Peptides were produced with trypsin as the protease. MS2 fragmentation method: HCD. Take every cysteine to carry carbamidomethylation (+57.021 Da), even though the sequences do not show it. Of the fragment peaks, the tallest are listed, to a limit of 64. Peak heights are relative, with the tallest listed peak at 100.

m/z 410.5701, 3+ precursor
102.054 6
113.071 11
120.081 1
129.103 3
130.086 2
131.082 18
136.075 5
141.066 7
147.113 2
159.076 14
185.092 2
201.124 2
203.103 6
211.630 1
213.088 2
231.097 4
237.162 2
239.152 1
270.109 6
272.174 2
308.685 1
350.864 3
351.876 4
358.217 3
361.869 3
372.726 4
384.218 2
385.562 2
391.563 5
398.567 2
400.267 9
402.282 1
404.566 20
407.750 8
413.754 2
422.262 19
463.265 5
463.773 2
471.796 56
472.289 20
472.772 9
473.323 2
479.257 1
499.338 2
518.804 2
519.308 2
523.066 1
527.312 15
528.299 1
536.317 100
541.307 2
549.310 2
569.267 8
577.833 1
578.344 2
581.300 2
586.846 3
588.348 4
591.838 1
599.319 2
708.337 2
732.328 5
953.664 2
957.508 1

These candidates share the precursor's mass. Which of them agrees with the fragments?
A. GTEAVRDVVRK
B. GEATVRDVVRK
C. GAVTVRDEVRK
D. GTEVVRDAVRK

GTEVVRDAVRK, labeled D. b and y ions with a match: 6 for A, 3 for B, 3 for C and 11 for D.

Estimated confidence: 0.99
Peak identities: imm. E 102.05, y1-H2O 129.10, y1-NH3 130.09, a2 131.08, b2-H2O 141.07, y1 147.11, b2 159.08, internal-TE-CO 203.10, internal-TE-H2O 213.09, internal-TE 231.10, y4++ 237.16, b3-H2O 270.11, y6++ 372.73, y10+++ 391.56, y3 402.28, precursor-H2O+++ 404.57, y7-NH3++ 413.75, y7++ 422.26, y8++ 471.80, y4 473.32, y9-H2O++ 527.31, y9++ 536.32, y10-H2O++ 577.83, y10++ 586.85, y5 588.35